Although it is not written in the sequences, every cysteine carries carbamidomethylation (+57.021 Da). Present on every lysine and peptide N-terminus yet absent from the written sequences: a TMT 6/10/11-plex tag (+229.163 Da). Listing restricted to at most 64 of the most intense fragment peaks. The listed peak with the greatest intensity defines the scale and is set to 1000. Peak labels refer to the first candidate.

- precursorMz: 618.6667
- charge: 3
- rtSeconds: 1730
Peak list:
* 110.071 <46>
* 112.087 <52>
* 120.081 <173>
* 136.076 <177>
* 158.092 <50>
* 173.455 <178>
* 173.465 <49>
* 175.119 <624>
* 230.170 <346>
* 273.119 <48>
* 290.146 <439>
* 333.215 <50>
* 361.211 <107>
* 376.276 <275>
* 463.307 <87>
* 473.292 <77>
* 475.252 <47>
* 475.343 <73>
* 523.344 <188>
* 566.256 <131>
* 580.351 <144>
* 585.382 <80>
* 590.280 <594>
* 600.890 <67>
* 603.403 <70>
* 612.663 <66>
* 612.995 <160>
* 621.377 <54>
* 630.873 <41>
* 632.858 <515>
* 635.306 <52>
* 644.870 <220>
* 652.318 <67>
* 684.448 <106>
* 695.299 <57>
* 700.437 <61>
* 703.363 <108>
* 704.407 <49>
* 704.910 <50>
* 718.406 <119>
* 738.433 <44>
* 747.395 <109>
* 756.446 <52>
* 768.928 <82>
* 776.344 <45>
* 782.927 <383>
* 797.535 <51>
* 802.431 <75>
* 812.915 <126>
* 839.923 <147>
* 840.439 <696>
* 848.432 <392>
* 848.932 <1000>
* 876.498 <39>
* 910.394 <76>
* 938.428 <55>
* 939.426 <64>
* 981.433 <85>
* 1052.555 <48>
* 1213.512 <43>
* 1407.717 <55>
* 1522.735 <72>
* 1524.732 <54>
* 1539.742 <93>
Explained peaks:
112.087: imm R-NH3
120.081: imm F
158.092: y1-NH3+
175.119: y1+
230.170: whole tag
273.119: y2-NH3+
290.146: y2+
333.215: a1+
361.211: b1+
475.252: b2+
566.256: y4+
580.351: b6++
590.280: b3+
612.663: precursor-H2O+++
612.995: precursor-NH3+++
632.858: y8++
644.870: b7++
695.299: y5+
703.363: b4+
718.406: b8++
747.395: y10++
782.927: b9++
802.431: b5+
840.439: b10++
1052.555: y6+
First choice: MNDIVKEFEDR
Confidence: 99%
Mods: only the fixed ones | Monoisotopic mass: 1852.9759 Da | Bonds covered: 10 of 10 | Measured neutral mass: 1852.978 Da | Residues the ladder does not order: none

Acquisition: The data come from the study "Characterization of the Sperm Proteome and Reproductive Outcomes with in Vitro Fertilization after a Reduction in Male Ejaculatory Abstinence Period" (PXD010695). The sample was prepared from Homo sapiens. Recorded for this sample: material: sperm from semen; clinical group: normal. Proteolysis was carried out with trypsin. Precursors were fragmented using HCD; instrument: Orbitrap Fusion.